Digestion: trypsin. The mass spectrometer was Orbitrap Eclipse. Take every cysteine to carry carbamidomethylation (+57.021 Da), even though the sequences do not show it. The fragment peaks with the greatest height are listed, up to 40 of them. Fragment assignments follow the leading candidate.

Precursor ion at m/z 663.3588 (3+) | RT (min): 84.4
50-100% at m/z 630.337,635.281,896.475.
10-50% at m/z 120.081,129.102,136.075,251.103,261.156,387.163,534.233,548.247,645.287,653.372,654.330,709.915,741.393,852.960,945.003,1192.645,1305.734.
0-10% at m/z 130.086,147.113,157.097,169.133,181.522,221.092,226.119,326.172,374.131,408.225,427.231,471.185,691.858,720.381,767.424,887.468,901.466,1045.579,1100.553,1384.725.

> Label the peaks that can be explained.
120.081 = imm(F), 129.102 = y(1)-H2O+, 130.086 = y(1)-NH3+, 147.113 = y(1)+, 169.133 = a(2)+, 261.156 = y(2)+, 374.131 = int SGND, 408.225 = y(3)+, 471.185 = int PSGND, 630.337 = y(17)+++, 653.372 = y(11)++, 709.915 = y(12)++, 741.393 = b(14)++, 767.424 = y(13)++, 852.960 = y(15)++, 887.468 = y(16)-H2O++, 896.475 = y(16)++, 945.003 = y(17)++, 1045.579 = y(9)+, 1192.645 = y(10)+, 1305.734 = y(11)+

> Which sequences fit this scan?
VPSGNDILFVRPDAVFNK (prob. 99%)